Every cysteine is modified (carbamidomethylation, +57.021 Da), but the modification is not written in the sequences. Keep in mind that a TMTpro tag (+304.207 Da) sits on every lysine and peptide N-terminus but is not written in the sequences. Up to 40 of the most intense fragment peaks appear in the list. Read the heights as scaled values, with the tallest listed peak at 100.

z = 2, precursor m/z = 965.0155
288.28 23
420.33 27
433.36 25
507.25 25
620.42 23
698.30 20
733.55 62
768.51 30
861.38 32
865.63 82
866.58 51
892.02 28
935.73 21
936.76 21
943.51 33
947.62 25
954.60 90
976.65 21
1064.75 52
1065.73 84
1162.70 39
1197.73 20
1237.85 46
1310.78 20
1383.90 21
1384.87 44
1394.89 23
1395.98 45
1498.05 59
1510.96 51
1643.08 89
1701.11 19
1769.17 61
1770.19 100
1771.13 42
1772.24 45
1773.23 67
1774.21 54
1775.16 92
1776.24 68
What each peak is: 936.76 is y8, 1383.90 is y12, 433.36 is b1, 976.65 is b6-NH3, 865.63 is y7 or b5, 1064.75 is y9 or b7
Shortlist:
1. QIFGDQALMRPTTF [0.90]
PTMs: only the fixed ones; Precursor error: +0.7 ppm; Explained intensity: 12%; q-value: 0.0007; Neutral mass: 1928.016 Da; Order not fixed by the main ion series: F3-Q6, A7-F14

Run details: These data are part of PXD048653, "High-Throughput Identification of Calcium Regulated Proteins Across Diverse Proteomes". Organism(s): Homo sapiens. Experimental condition: strain: HEK293T; material: cell lysate, soluble fraction after heating; treatment: thermal gradient 42-62 °C (PISA). The proteins had been digested by trypsin. Mass spectrometer: Orbitrap Eclipse. Fragmentation method: CID. Low-resolution MS/MS; allow 0.5 m/z on fragment masses.